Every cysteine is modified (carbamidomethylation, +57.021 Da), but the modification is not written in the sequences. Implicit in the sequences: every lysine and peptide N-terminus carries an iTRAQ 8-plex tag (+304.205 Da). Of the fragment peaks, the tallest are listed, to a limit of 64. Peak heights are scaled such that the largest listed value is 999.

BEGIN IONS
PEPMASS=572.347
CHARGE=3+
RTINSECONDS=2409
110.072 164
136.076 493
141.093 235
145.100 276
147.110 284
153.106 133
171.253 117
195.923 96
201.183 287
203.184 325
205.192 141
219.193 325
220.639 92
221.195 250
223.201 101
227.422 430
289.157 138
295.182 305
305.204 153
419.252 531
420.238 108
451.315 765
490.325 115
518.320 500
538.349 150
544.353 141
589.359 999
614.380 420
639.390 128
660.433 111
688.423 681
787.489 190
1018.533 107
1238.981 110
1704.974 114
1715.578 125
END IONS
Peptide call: NVAVVNSLYK (confident, 99%)
Mods: only the fixed ones
Elemental formula: C64[13C]14H131N19[15N]2O21
Calculated mass: 1714.0239 Da
Bonds covered: 7 of 9
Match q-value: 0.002
Order not shown by the fragments: N6-L8
Assigned peaks:
imm. Y 136.08
b1 419.25
y1 451.32
a2 490.33
b2 518.32
b3 589.36
y2 614.38
a4 660.43
b4 688.42
b5 787.49

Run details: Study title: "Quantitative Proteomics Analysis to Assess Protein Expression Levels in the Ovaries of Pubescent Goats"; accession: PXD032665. Derived from Capra hircus. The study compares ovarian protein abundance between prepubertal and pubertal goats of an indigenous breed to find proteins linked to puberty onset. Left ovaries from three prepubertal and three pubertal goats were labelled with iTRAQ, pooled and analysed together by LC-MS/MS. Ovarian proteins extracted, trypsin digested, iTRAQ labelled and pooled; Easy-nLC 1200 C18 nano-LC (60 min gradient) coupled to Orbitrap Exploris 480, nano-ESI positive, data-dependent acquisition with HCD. Conditions of this sample: strain: Anhui white goat; material: ovary; itraq mix: prepubertal and pubertal ovaries. The proteins had been digested by trypsin.